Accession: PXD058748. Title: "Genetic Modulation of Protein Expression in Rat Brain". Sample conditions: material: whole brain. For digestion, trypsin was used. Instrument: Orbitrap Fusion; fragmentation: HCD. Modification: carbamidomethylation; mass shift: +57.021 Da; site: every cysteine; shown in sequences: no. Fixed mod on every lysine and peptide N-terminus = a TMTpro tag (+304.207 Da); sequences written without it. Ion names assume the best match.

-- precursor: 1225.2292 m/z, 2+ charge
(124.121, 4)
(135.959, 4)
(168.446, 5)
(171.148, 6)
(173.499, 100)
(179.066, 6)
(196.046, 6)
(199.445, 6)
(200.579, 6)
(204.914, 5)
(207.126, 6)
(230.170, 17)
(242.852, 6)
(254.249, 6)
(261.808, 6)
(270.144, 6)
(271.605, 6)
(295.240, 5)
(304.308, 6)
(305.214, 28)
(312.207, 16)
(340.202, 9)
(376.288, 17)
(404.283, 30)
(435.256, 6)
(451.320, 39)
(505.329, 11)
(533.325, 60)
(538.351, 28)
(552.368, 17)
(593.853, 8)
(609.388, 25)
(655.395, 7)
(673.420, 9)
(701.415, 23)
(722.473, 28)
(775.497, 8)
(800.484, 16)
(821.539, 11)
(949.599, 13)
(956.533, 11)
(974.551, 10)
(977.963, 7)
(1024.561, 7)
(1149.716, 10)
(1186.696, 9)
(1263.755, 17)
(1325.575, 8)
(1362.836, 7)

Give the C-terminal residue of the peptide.
Residue: lysine (K).

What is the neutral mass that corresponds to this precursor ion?
(m/z − 1.00728) × 2 = 2448.444 Da.

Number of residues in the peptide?
18 amino acid residues.

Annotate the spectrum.
451.320 (y1); 538.351 (y2); 609.388 (y3); 722.473 (y4); 821.539 (y5); 949.599 (y6); 1149.716 (y8); 1263.755 (y9); 1362.836 (y10); 404.283 (b1); 533.325 (b2); 701.415 (b4); 800.484 (b5); 974.551 (b7); 1186.696 (b9); 956.533 (b7-H2O); 376.288 (a1); 505.329 (a2); 673.420 (a4); 305.214 (whole tag)

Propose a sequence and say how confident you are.
1) VEPAVSSIVNSIQVLASK 0.99

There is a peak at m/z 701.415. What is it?
m/z 701.415, ion b4, the first 4 residues (VEPA), charge 1+.

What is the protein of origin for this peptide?
Ribosome-binding protein 1 (Rrbp1, F1M853), residues 149 to 166; number of other genes with the same peptide: 1.